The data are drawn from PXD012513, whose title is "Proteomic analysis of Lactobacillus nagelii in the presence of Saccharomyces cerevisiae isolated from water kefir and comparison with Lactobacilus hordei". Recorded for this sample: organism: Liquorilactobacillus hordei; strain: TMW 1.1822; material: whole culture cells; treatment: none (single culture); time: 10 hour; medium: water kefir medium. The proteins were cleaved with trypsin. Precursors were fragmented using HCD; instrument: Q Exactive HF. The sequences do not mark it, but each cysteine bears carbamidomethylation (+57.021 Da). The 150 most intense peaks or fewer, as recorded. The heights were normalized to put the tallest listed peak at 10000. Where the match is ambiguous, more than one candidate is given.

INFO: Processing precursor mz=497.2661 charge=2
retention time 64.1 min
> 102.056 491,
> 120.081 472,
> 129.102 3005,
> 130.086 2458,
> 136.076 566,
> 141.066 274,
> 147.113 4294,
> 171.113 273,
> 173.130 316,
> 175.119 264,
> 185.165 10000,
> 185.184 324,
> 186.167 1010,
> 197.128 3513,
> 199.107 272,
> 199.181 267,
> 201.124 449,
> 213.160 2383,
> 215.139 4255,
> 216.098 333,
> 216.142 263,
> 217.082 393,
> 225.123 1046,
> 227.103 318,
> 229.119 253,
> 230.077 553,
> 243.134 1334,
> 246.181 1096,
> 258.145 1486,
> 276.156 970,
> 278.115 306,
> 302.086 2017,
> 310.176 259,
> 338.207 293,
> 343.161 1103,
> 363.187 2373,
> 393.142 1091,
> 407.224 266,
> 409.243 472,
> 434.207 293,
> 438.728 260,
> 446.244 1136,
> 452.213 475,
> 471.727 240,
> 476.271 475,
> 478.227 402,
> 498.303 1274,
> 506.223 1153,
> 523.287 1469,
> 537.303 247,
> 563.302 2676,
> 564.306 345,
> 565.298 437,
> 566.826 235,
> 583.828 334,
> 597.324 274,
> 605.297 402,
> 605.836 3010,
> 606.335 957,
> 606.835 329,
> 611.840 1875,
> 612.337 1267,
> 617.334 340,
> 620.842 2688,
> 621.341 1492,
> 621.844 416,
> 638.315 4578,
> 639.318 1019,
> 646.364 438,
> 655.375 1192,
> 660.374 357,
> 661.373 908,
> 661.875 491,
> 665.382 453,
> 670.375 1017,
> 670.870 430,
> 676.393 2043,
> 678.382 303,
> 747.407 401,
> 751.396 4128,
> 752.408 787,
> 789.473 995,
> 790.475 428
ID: ELLDNYVK - 0.99
Modified residues: none | Monoisotopic mass: 992.5179 Da | Precursor mass error: -0.2 ppm | Intensity explained: 36% | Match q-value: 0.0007 | Protein: Multidrug ABC transporter ATP-binding protein (BSQ49_01335, A0A3S6QMZ5) | Position in protein: 169-176 | Precursor neutral mass: 992.518 Da | Residues the ladder does not order: E1-L2
Marked peaks:
mz,ion
147.113,y1
246.181,y2
409.243,y3
523.287,y4
638.315,y5
751.396,y6
243.134,b2
129.102,y1-H2O
130.086,y1-NH3
225.123,b2-H2O
338.207,b3-H2O
102.056,a1
215.139,a2
343.161,internal LDN
393.142,internal DNY
506.223,internal LDNY
136.076,imm(Y)
216.142,a2 iso1
639.318,y5 iso1